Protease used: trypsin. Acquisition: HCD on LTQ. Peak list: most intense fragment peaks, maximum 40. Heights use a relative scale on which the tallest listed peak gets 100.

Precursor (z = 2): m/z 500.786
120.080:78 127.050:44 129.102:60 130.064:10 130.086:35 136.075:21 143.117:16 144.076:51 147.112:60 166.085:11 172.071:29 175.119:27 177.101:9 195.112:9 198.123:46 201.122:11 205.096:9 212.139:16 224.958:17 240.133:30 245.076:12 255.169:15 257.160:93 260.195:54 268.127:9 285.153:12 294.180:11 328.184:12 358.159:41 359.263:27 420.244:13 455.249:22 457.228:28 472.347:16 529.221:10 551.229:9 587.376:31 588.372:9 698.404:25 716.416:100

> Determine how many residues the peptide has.
Its length is 8 residues.

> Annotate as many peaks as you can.
147.112 [y1 +K], 260.195 [y2 +L], 359.263 [y3 +V], 472.347 [y4 +I], 587.376 [y5 +D], 716.416 [y6 +E], 172.071 [b1 +(cam)-N], 285.153 [b2 +I], 529.221 [b4 +ED], 129.102 [y1-H2O], 130.086 [y1-NH3], 698.404 [y6-H2O], 268.127 [b2-NH3], 144.076 [a1], 257.160 [a2], 245.076 [internal ED], 328.184 [internal DIV], 358.159 [internal IED], 457.228 [internal EDIV]

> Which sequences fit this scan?
(cam)-NIEDIVLK
Match probability: 0.85
Lower-ranked matches: something unlisted, 0.15